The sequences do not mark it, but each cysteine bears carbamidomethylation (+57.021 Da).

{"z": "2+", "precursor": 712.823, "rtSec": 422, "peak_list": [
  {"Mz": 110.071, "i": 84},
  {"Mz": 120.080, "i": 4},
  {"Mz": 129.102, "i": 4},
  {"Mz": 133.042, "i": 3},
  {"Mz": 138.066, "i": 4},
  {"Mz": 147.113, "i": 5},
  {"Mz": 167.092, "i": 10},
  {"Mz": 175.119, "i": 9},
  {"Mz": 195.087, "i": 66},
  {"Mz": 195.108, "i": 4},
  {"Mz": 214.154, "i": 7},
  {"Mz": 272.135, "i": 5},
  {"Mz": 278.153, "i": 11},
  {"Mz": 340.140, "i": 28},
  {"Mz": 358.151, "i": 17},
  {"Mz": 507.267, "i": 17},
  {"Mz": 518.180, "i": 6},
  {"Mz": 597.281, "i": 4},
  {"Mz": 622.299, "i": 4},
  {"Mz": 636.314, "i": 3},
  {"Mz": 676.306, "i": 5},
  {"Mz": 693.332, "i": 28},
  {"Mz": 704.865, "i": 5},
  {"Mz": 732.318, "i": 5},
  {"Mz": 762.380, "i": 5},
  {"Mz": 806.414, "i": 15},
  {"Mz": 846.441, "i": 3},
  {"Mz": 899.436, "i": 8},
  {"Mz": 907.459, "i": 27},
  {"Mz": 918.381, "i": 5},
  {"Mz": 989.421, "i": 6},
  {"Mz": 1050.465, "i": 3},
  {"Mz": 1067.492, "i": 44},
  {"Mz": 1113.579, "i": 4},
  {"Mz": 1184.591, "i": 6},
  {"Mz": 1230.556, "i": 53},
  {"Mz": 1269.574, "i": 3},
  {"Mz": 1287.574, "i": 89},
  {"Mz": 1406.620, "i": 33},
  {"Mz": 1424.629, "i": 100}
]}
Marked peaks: y1 at 175.119 | y4 at 507.267 | y5 at 636.314 | y6 at 693.332 | y7 at 806.414 | y8 at 907.459 | y9 at 1067.492 | y10 at 1230.556 | y11 at 1287.574 | b2 at 195.087 | b3 at 358.151 | b4 at 518.180 | b6 at 732.318 | b8 at 918.381 | b9 at 989.421 | y2-NH3 at 272.135 | y6-NH3 at 676.306 | y9-NH3 at 1050.465 | y11-H2O at 1269.574 | b3-H2O at 340.140 | a2 at 167.092 | precursor at 1424.629 | imm(H) at 110.071 | imm(F) at 120.080 | imm(C(cam)) at 133.042
Best hit: HGYCTLGEAFNR
Estimated probability: 99%
Other contenders: none
Mods: only the fixed ones | Elemental formula: C61H89N19O19S | Monoisotopic mass: 1423.6303 Da | Explained intensity: 86% | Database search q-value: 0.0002 | Observed mass: 1423.631 Da

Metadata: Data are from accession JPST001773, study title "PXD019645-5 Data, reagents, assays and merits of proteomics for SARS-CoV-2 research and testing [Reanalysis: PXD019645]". The protease here was trypsin. The mass spectrometer used for acquisition was Orbitrap Fusion Lumos.